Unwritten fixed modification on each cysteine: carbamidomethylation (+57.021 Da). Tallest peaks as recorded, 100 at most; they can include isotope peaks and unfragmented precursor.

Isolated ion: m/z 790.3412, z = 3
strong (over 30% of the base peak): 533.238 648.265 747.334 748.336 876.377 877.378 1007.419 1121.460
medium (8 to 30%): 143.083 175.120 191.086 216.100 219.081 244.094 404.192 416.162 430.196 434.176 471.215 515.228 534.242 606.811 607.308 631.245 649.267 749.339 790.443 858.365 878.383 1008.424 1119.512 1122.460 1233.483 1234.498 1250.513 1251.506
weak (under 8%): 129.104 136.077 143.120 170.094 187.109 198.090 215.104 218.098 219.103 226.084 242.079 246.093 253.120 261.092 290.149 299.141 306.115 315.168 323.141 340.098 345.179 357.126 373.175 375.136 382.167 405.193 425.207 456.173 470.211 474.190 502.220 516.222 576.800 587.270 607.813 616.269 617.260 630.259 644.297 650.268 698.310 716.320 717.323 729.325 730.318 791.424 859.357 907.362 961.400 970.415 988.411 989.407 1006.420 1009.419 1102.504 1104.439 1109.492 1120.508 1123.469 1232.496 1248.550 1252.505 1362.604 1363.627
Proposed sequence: SMSQVDVDSGIENMEVDENDR (confident, 99%)
Modified residues: none | Elemental formula: C92H149N27O42S2 | Bonds covered: 14 of 20 | Source protein: Ubiquitin conjugation factor E4 B (UBE4B, O95155) | Protein's organism: Homo sapiens
Annotation: y1+ = 175.120, y2+ = 290.149, y3+ = 404.192, y7+ = 876.377, y8+ = 1007.419, y9+ = 1121.460, y10+ = 1250.513, b2+ = 219.081, b3+ = 306.115, b4+ = 434.176, b5+ = 533.238, b6+ = 648.265, b7+ = 747.334, b10+ = 1006.420, b11+ = 1119.512, b12+ = 1248.550, b13+ = 1362.604, y7-H2O+ = 858.365, y7-NH3+ = 859.357, y9-NH3+ = 1104.439, y10-H2O+ = 1232.496, y10-NH3+ = 1233.483, b4-H2O+ = 416.162, b5-H2O+ = 515.228, b5-NH3+ = 516.222, b6-H2O+ = 630.259, b6-NH3+ = 631.245, b7-H2O+ = 729.325, b7-NH3+ = 730.318, b10-H2O+ = 988.411, a2+ = 191.086, internal VD-CO = 187.109, internal SQ-H2O = 198.090, internal VD = 215.104, internal SQ = 216.100, internal NM-CO = 218.098, internal EN-H2O = 226.084, internal EN = 244.094, internal NM = 246.093, internal ME = 261.092, internal SQV = 315.168, internal ENM-H2O = 357.126, internal DSGI = 373.175, internal ENM = 375.136, internal SQVD = 430.196, y3+ M+1 = 405.193, b5+ M+1 = 534.242, b6+ M+1 = 649.267, b6+ M+2 = 650.268, b7+ M+1 = 748.336, b7+ M+2 = 749.339, y7+ M+1 = 877.378, y7+ M+2 = 878.383, b10-H2O+ M+1 = 989.407, y8+ M+1 = 1008.424, y8+ M+2 = 1009.419, b11+ M+1 = 1120.508, y9+ M+1 = 1122.460, y9+ M+2 = 1123.469, y10+ M+1 = 1251.506, y10+ M+2 = 1252.505

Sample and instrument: The biological source of the sample is Homo sapiens. The proteins were cleaved with trypsin. Dissociation method: HCD.